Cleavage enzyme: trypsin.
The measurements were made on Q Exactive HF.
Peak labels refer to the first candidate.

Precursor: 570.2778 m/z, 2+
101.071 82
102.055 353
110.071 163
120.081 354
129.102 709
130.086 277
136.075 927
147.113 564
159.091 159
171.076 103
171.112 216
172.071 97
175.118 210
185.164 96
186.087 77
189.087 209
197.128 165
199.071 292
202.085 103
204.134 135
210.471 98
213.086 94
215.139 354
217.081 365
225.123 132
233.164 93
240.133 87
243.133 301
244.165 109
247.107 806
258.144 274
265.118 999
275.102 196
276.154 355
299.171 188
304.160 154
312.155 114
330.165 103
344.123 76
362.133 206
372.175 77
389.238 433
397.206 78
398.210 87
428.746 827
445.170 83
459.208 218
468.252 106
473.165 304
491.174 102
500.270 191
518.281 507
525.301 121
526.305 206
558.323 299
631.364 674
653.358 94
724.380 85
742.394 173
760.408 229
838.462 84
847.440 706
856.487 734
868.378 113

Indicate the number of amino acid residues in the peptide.
9 residues.

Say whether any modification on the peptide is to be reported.
No, none.

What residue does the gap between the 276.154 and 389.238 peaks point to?
The residue matching the gap of 113.084 is leucine or isoleucine (L/I), residue mass 113.084.

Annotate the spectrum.
m/z 147.113: y1
m/z 276.154: y2
m/z 389.238: y3
m/z 518.281: y4
m/z 631.364: y5
m/z 760.408: y6
m/z 847.440: y7
m/z 129.102: y1-H2O
m/z 130.086: y1-NH3
m/z 258.144: y2-H2O
m/z 500.270: y4-H2O
m/z 742.394: y6-H2O
m/z 275.102: b2-H2O
m/z 362.133: b3-H2O
m/z 491.174: b4-H2O
m/z 102.055: a1
m/z 265.118: a2
m/z 189.087: int SE-CO
m/z 199.071: int SE-H2O
m/z 215.139: int EI-CO
m/z 217.081: int SE
m/z 225.123: int EI-H2O
m/z 243.133: int EI
m/z 312.155: int SEI-H2O
m/z 330.165: int SEI
m/z 372.175: int EIE
m/z 459.208: int SEIE
m/z 136.075: Y immonium

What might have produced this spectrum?
EYSEIELEK
Chance of being right: 99%
Could also be: -

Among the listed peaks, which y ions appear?
y1, y2, y3, y4, y5, y6 and y7.